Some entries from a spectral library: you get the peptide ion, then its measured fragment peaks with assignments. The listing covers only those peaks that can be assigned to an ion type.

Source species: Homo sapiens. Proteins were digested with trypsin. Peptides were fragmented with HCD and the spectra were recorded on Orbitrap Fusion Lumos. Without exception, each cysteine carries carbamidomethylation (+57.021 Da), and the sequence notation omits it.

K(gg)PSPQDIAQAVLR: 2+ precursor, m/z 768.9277
1294.71 : 506 y12
1197.66 : 758 y11
1179.64 : 125 y11-H2O
1110.63 : 999 y10
1013.57 : 124 y9
885.51 : 218 y8
760.42 : 169 precursor-NH3++
759.92 : 90 precursor-H2O++
657.40 : 194 y6
648.36 : 186 y12++ isotope
647.86 : 129 y12++
599.34 : 142 y11++
590.33 : 55 y11-H2O++
586.36 : 76 y5
555.82 : 253 y10++
458.31 : 80 y4
427.23 : 441 b3
387.27 : 41 y3
340.20 : 493 b2
288.20 : 51 y2
175.12 : 129 y1
Confidence: confident